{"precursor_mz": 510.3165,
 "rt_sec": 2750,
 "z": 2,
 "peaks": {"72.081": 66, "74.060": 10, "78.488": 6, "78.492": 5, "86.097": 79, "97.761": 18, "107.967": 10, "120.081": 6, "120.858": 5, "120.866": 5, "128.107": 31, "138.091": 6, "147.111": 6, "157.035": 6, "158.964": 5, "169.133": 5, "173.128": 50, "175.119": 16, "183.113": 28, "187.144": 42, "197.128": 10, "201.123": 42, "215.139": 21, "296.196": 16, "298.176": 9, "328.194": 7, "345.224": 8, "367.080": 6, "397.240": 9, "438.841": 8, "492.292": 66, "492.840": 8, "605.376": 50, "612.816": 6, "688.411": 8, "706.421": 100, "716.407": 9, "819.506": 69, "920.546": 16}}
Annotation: 175.119: y1, 345.224: y3, 492.292: y4, 605.376: y5, 706.421: y6, 819.506: y7, 920.546: y8, 201.123: b2, 328.194: y3-NH3, 688.411: y6-H2O, 183.113: b2-H2O, 296.196: b3-H2O, 397.240: b4-H2O, 173.128: a2, 187.144: int. TL-CO, 197.128: int. TL-H2O, 215.139: int. TL, 72.081: Imm-V, 74.060: Imm-T, 86.097: Imm-L/I, 120.081: Imm-F
Peptide: VTLTIFVAR
ID confidence: 0.99
Modifications: none; Theoretical neutral mass: 1018.6175 Da; Intensity explained: 82%; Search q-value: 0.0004; Neutral mass: 1018.618 Da

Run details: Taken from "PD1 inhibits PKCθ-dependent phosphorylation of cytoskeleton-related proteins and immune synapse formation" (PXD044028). The sample comes from Homo sapiens. Conditions of this sample: material: primary CD4 T cells; extract: anti-PKCθ immunoprecipitation. Enzyme: trypsin.